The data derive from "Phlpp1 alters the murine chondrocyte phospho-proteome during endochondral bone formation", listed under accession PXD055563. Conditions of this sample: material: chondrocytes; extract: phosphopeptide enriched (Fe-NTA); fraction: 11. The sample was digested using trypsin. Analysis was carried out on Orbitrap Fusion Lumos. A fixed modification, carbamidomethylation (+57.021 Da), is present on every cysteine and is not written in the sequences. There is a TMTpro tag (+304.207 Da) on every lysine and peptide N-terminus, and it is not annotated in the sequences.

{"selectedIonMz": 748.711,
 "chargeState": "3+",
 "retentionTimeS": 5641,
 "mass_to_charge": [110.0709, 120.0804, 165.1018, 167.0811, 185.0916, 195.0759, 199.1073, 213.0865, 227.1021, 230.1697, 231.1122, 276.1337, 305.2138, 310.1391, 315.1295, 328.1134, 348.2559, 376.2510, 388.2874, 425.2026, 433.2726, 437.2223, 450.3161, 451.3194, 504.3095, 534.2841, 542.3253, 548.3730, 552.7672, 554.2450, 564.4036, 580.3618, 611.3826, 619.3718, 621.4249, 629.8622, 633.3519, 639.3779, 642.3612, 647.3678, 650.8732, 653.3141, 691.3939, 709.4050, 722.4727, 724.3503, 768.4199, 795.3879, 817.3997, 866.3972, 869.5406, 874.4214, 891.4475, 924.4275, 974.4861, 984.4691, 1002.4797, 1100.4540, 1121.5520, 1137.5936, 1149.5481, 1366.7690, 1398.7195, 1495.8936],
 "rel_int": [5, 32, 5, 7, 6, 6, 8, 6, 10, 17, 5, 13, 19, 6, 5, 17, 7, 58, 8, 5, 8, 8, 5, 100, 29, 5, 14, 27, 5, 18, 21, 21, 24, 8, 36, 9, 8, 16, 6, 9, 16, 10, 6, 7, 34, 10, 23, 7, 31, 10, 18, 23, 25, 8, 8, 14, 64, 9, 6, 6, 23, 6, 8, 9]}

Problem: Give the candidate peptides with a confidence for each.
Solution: AGAES(+79.97)DGQFQFTGIK
Probability: 99%

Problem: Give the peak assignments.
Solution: 451.3194 y1 +K, 564.4036 y2 +I, 621.4249 y3 +G, 722.4727 y4 +T, 869.5406 y5 +F, 376.2510 b1 +A, 433.2726 b2 +G, 504.3095 b3 +A, 633.3519 b4 +E, 1100.4540 b8, 817.3997 b6-H3PO4, 874.4214 b7-H3PO4, 1002.4797 b8-H3PO4, 1149.5481 b9-H3PO4, 348.2559 a1, 276.1337 int. QF, 120.0804 immonium F, 305.2138 cleaved tag

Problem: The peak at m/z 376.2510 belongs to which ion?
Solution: Peak at m/z 376.2510, assigned b1: the first residue (A), charge 1+.